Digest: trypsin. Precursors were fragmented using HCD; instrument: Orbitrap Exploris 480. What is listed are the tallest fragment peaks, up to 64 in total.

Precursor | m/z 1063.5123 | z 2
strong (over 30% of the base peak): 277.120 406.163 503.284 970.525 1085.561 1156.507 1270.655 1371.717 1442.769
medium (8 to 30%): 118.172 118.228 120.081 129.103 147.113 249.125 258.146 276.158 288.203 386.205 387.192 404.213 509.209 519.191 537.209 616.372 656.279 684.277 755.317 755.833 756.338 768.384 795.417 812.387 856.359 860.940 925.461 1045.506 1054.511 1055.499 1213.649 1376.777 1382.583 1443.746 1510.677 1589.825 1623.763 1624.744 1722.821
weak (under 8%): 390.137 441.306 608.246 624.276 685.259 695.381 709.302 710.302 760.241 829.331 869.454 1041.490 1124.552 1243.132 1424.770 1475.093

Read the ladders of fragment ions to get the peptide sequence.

The precursor's neutral mass is 2125.010 Da, given m/z 1063.5123 and charge 2+.

The y ladder begins at 19.018 (water plus a proton) and is read from the C-terminus:
y1 147.113: +128.095 = K
y2 276.158: +129.045 = E
y3 404.213: +128.055 = Q
y4 503.284: +99.071 = V
y5 616.372: +113.088 = L/I
y ion 970.525: +354.153 = a gap, not read here
y ion 1085.561: +115.036 = D
y ion 1213.649: +128.088 = K
y ion 1270.655: +57.006 = G
y ion 1371.717: +101.062 = T
y ion 1442.769: +71.052 = A
y ion 1589.825: +147.056 = F
Gap between the last y ion and the whole peptide (MH+): 536.19 = a gap, not read here

Beginning at a proton (1.007), read the b ions from the N-terminus:
b2 277.120: +276.113 = a mass that would fit E + F
b3 406.163: +129.043 = E
b4 537.209: +131.046 = M
b5 684.277: +147.068 = F
b6 755.317: +71.040 = A
b7 856.359: +101.042 = T
b9 1041.490: +185.131 = a mass that would fit G + K
b10 1156.507: +115.017 = D
b12 1382.583: +226.076 = a mass that would fit E + P

Between the cleavages of b 1382.583 and y 616.372, by the precursor mass: 128.07 = Q

Together the steps give [276.113 Da]EMFATGKD[226.076 Da]QLVQEK, with each open stretch written as its mass. I and L are not distinguished.

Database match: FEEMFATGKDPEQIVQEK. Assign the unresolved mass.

The gap of 276.113 is FE, calculated 276.111.
The gap of 226.076 is PE, calculated 226.095.
Peptide mass: 2125.004 Da (calculated).

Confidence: 99%
Interpreted peaks: y(1) at 147.113; y(2) at 276.158; y(3) at 404.213; y(4) at 503.284; y(5) at 616.372; y(8) at 970.525; y(9) at 1085.561; y(10) at 1213.649; y(11) at 1270.655; y(12) at 1371.717; y(13) at 1442.769; y(14) at 1589.825; y(14)^2 at 795.417; y(15)^2 at 860.940; y(16)^2 at 925.461; b(2) at 277.120; b(3) at 406.163; b(4) at 537.209; b(5) at 684.277; b(6) at 755.317; b(7) at 856.359; b(9) at 1041.490; b(10) at 1156.507; b(12) at 1382.583; b(13) at 1510.677; b(13)^2 at 755.833; b(14) at 1623.763; b(14)^2 at 812.387; b(15) at 1722.821; y(1)-18 at 129.103; y(2)-18 at 258.146; y(3)-18 at 386.205; y(3)-17 at 387.192; y(13)-18 at 1424.770; b(4)-18 at 519.191; a(2) at 249.125; a(4) at 509.209; a(5) at 656.279; parent-18^2 at 1054.511; internal EEM at 390.137; internal PEQIVQ at 695.381; immonium F at 120.081; b(13)^2 isotope at 756.338